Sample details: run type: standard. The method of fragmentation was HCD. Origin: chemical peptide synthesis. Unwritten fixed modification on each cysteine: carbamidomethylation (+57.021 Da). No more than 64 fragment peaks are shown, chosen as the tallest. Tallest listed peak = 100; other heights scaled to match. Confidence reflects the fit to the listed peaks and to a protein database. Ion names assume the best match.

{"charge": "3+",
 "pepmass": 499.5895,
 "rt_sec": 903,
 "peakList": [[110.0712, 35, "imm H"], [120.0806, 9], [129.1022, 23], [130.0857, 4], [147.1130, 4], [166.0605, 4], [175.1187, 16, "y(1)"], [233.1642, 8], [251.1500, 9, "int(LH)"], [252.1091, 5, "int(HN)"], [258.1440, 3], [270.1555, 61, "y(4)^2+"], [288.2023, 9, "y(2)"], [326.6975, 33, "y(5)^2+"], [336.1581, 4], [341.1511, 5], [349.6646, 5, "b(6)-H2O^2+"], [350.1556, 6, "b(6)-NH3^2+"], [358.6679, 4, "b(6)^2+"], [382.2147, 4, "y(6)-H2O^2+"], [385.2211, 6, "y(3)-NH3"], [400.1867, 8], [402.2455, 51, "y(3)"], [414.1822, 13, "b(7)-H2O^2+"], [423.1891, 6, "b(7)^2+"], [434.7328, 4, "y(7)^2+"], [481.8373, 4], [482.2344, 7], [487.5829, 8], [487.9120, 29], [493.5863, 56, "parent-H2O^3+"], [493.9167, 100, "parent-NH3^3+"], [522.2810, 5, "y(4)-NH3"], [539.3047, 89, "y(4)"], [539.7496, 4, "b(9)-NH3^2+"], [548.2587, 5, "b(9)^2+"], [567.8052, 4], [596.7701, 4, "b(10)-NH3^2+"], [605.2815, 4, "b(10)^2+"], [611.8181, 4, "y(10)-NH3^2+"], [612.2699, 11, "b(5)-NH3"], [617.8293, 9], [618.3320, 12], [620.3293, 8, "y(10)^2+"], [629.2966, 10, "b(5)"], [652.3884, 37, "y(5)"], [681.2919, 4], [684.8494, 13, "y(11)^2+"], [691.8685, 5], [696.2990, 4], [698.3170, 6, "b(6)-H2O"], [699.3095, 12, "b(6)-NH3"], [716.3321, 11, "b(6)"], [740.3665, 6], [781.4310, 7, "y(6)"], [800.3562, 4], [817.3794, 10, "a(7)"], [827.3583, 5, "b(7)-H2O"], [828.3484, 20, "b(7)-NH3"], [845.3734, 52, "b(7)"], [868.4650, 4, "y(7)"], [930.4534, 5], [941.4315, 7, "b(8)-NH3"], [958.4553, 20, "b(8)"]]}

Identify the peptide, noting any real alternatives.
* QERTNSELHNLR: 99%